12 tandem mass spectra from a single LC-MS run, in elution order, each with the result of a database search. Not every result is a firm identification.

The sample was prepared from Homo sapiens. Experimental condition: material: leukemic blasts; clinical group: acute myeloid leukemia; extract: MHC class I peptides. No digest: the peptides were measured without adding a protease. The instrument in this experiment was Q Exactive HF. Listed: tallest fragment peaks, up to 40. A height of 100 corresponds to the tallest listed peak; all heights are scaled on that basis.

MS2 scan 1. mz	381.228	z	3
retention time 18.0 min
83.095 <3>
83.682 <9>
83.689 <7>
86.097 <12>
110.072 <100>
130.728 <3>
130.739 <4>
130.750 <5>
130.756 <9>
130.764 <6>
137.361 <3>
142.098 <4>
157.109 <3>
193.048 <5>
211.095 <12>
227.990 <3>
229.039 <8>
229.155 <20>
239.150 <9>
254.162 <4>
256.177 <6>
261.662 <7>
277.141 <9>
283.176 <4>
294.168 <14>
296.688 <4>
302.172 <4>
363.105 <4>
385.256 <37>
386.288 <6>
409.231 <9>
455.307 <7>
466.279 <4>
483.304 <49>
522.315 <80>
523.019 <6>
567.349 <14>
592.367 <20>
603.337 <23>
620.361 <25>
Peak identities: none made
Possible identities: no confident match

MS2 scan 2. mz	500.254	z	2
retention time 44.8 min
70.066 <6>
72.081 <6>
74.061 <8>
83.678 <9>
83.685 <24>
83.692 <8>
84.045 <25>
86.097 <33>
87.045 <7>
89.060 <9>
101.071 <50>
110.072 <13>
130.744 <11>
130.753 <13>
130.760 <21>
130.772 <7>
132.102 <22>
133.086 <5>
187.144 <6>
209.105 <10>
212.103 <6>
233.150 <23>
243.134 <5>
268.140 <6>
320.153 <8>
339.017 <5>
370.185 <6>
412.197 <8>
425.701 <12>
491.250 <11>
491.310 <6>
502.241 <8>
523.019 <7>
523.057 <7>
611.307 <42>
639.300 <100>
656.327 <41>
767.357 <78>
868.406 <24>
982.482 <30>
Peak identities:
* 74.061 = immonium T
* 84.045 = a1
* 86.097 = immonium L/I
* 101.071 = immonium Q
* 110.072 = immonium H
* 132.102 = y1
* 233.150 = y2
* 268.140 = b2
* 320.153 = b5^2+
* 425.701 = b7-H2O^2+
* 491.250 = p-H2O^2+
* 502.241 = b4
* 611.307 = a5
* 639.300 = b5
* 767.357 = b6
* 868.406 = b7
Possible identities:
#1 [Gln->pyro-Glu]-QRFSHQTL (90%)
Modified residues: cyclisation to pyroglutamate on the N-terminus
Share of listed intensity explained: 64%
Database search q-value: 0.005
Stretches of unproven order: Q1-R2, F3-S4

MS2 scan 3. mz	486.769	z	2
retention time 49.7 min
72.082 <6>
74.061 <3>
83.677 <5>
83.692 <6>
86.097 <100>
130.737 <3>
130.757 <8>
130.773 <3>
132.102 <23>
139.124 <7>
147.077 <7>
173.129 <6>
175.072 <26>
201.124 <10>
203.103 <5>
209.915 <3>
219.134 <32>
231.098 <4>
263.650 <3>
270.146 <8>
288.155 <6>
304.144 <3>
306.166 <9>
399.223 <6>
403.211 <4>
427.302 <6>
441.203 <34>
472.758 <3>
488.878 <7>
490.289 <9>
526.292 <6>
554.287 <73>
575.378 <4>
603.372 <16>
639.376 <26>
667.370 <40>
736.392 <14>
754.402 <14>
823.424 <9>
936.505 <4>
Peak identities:
* 86.097 = immonium L/I
* 132.102 = y1
* 147.077 = internal SS-CO
* 175.072 = internal SS
* 201.124 = y2-H2O
* 219.134 = y2
* 288.155 = y3-H2O
* 304.144 = b2
* 306.166 = y3
* 441.203 = b3
* 490.289 = b4-CH4SO
* 526.292 = a4
* 554.287 = b4
* 603.372 = b5-CH4SO
* 639.376 = a5
* 667.370 = b5
* 736.392 = b6-H2O
* 754.402 = b6
* 823.424 = b7-H2O
Possible identities:
#1 M[Oxidation]RHLISSL (95%)
Modified residues: oxidation on M1
Share of listed intensity explained: 81%
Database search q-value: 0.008
Stretches of unproven order: M1-R2

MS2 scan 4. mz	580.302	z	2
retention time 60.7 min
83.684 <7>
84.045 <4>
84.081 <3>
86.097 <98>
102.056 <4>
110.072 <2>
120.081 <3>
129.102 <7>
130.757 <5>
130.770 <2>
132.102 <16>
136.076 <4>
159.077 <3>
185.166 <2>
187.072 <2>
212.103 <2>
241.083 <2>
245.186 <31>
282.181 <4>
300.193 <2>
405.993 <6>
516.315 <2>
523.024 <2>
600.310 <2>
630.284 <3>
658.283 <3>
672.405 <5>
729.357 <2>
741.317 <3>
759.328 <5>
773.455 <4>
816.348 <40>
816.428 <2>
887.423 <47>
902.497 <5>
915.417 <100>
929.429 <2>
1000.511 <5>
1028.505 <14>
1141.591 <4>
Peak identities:
* 84.045 = immonium E-H2O
* 86.097 = immonium L/I
* 102.056 = immonium E
* 132.102 = y1
* 159.077 = a2
* 187.072 = b2
* 245.186 = y2
* 630.284 = a6
* 658.283 = b6
* 741.317 = b7-H2O
* 759.328 = b7
* 816.348 = b8
* 887.423 = a9
* 915.417 = b9
* 1000.511 = a10
* 1028.505 = b10
Possible identities:
#1 GEDREATGVLL (95%)
Modified residues: none
Share of listed intensity explained: 82%
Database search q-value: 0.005
Stretches of unproven order: G1-E2, D3-A6
Probable co-eluting peptide: QEETGVRVEL, charge 2, m/z 580.30; its peaks: y4 516.315, y6 672.405, y7 773.455, y8 902.497

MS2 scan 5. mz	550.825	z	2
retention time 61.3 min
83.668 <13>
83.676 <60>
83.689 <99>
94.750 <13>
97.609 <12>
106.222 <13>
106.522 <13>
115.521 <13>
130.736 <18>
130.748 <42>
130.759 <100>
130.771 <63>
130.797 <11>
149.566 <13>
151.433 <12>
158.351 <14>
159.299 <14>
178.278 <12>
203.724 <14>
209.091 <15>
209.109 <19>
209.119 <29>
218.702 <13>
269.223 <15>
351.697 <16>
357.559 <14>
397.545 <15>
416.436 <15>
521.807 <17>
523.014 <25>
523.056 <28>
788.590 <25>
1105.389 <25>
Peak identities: none made
Possible identities: unidentified

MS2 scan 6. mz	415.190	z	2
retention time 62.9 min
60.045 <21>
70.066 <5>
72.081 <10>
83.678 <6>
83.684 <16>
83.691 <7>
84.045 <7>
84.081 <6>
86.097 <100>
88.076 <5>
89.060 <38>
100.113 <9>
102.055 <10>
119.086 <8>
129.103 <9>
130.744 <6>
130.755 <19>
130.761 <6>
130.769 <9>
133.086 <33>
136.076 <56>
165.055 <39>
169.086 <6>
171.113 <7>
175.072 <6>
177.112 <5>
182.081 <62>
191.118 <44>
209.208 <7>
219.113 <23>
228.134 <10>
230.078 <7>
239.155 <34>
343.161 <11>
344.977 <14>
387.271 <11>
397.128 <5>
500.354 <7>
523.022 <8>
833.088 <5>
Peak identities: none made
Possible identities: not identified

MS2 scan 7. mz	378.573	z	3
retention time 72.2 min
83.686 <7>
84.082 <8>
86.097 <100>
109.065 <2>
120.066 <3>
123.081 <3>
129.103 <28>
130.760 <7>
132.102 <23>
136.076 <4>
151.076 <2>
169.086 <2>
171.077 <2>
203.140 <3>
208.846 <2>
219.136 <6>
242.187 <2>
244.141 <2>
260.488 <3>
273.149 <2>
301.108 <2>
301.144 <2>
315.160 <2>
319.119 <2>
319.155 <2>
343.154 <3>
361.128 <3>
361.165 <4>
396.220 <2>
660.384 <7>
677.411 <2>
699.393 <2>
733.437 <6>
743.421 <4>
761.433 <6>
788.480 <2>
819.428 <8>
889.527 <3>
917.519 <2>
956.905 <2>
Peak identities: none made
Possible identities: unassigned

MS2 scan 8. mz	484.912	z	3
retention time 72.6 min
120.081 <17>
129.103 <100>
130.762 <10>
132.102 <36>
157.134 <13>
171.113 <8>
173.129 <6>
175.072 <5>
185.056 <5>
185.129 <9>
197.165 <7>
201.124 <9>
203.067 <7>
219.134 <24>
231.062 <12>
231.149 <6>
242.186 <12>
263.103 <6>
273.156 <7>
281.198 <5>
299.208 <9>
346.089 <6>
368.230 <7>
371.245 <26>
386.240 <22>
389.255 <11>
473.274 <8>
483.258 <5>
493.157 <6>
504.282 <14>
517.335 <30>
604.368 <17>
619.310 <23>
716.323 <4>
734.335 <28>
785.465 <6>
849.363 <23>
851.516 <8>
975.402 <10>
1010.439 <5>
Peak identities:
* 120.081 = immonium F
* 132.102 = y1
* 175.072 = internal DS-CO
* 185.056 = internal DS-H2O
* 201.124 = y2-H2O
* 203.067 = internal DS
* 219.134 = y2
* 231.062 = internal DD
* 242.186 = b2
* 263.103 = internal FD
* 273.156 = internal SGK
* 299.208 = internal GKI
* 346.089 = internal DDD
* 371.245 = b3-H2O
* 386.240 = internal SGKI
* 389.255 = b3
* 493.157 = internal FDDD
* 504.282 = b4
* 517.335 = y5
* 604.368 = y6
* 619.310 = b5
* 716.323 = b6-H2O
* 734.335 = b6
* 849.363 = b7
* 975.402 = b9-H2O
Possible identities:
#1 KLFDDDDSGKISL (99%)
Modified residues: none
Share of listed intensity explained: 65%
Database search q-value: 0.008
Stretches of unproven order: K1-L2, G9-I11

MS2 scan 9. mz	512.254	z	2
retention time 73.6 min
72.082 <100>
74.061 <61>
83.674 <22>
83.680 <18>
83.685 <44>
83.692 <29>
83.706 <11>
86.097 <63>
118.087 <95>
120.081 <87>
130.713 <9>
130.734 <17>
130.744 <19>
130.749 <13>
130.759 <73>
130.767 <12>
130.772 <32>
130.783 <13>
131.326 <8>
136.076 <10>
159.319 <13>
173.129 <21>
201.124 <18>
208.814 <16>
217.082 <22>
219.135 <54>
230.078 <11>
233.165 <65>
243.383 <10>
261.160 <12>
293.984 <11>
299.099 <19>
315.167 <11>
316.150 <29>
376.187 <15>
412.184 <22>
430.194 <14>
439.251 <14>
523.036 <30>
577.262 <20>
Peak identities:
* 72.082 = immonium V
* 74.061 = immonium T
* 86.097 = immonium L/I
* 118.087 = y1
* 120.081 = immonium F
* 201.124 = y2-H2O
* 217.082 = internal DT
* 219.135 = y2
* 230.078 = internal DN
* 233.165 = a2
* 261.160 = b2
* 315.167 = internal NSL
* 316.150 = y3-H2O
* 376.187 = b3
* 430.194 = internal LDNS
* 577.262 = b5
Possible identities:
#1 FLDNSLDTV (85%)
Modified residues: none
Share of listed intensity explained: 58%
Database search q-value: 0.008
Stretches of unproven order: F1-L2, N4-S5, L6-D7

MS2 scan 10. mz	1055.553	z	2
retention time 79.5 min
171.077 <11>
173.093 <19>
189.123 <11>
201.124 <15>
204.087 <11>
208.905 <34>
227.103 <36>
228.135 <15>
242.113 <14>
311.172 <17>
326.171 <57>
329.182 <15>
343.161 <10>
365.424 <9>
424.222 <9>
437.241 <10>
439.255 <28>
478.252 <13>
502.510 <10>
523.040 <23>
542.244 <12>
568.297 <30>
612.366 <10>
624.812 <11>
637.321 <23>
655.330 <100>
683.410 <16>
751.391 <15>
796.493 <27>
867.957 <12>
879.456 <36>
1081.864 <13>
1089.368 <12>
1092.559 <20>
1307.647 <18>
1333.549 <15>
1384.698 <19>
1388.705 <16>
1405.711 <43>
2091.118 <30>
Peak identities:
* 173.093 = internal TA
* 189.123 = y2
* 201.124 = internal TV
* 227.103 = b2
* 228.135 = internal IN
* 311.172 = internal INT-H2O
* 326.171 = b3
* 329.182 = internal INT
* 437.241 = internal PPEI
* 439.255 = b4
* 478.252 = y5
* 568.297 = b5
* 637.321 = b6-H2O
* 655.330 = b6
* 1388.705 = b13-NH3
* 1405.711 = b13
Possible identities:
#1 PEVIESPPEINTVQVTSTAV (90%)
Modified residues: none
Share of listed intensity explained: 53%
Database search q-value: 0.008
Stretches of unproven order: P1-E2, P7-V13, Q14-V15, T16-T18, A19-V20

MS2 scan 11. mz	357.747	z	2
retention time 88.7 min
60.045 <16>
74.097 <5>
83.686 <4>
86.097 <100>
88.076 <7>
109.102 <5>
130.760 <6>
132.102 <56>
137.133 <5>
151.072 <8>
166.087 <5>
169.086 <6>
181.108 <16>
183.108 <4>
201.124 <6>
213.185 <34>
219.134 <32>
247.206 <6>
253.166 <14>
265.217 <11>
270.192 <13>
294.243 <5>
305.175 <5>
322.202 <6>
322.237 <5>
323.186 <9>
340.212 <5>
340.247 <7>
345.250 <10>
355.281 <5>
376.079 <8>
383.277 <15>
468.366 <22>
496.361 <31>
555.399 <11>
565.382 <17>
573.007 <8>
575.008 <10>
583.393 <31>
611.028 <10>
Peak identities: none made
Possible identities: not identified

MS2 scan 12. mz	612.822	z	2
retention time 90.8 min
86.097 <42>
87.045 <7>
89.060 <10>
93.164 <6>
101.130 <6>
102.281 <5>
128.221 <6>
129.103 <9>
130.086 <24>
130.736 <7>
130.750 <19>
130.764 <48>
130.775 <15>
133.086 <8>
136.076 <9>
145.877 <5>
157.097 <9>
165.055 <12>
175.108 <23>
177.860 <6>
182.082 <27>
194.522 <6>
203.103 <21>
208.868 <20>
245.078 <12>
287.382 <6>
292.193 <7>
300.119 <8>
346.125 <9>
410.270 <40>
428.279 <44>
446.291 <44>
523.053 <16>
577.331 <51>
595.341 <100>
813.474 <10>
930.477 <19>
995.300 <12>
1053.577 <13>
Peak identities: none made
Possible identities: unassigned